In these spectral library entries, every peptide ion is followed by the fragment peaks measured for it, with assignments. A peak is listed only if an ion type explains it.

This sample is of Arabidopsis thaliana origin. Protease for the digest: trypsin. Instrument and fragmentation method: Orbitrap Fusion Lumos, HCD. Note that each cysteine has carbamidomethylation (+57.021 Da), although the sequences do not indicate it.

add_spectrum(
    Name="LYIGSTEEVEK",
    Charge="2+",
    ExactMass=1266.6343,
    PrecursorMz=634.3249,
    ms2=[(129.102, 4, "y1-18"), (130.086, 1, "y1-17"), (136.076, 50, "immonium Y"), (147.113, 5, "y1"), (171.113, 3, "internal IG"), (231.098, 1, "internal TE"), (249.160, 100, "a2"), (258.145, 6, "y2-18"), (259.093, 2, "internal EE"), (276.156, 6, "y2"), (277.155, 53, "b2"), (358.158, 2, "internal EEV"), (360.140, 2, "internal TEE"), (375.148, 3, "internal GSTE"), (375.224, 8, "y3"), (447.173, 2, "internal STEE"), (459.209, 1, "internal TEEV"), (487.250, 2, "y9-18^2"), (504.268, 6, "y4"), (716.348, 3, "y6-18"), (734.358, 6, "y6"), (821.389, 11, "y7"), (860.401, 4, "y8-18"), (878.410, 63, "y8"), (973.481, 3, "y9-18"), (991.493, 51, "y9"), (1154.556, 7, "y10")]
)
How sure: 0.99

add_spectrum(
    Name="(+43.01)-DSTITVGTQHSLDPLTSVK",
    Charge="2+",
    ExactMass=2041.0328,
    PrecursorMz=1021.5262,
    ms2=[(159.040, 5, "b1"), (215.139, 6, "internal TI"), (228.062, 4, "b2-18"), (246.181, 8, "y2"), (312.192, 4, "internal PLT"), (329.110, 69, "b3-18"), (333.214, 19, "y3"), (347.120, 34, "b3"), (434.262, 18, "y4"), (442.194, 35, "b4-18"), (453.210, 9, "internal HSLD"), (460.205, 16, "b4"), (543.242, 43, "b5-18"), (561.255, 21, "b5"), (626.390, 5, "y6-18"), (642.312, 20, "b12^2"), (644.400, 100, "y6"), (691.870, 11, "y13^2"), (741.405, 10, "y14^2"), (759.427, 13, "y7"), (791.929, 13, "y15^2"), (848.467, 5, "y16^2"), (872.512, 8, "y8"), (942.511, 5, "y18^2"), (959.543, 24, "y9"), (1012.513, 6, "p-18^2"), (1013.015, 8, "p-17^2"), (1083.506, 5, "b10"), (1096.603, 25, "y10"), (1170.542, 4, "b11"), (1207.636, 7, "y11-17"), (1224.657, 6, "y11"), (1283.628, 4, "b12"), (1325.709, 9, "y12"), (1364.712, 8, "y13-18"), (1381.634, 7, "b13-17"), (1382.726, 58, "y13"), (1398.653, 26, "b13"), (1481.798, 16, "y14"), (1564.833, 4, "y15-18"), (1582.848, 23, "y15")]
)
How sure: 0.90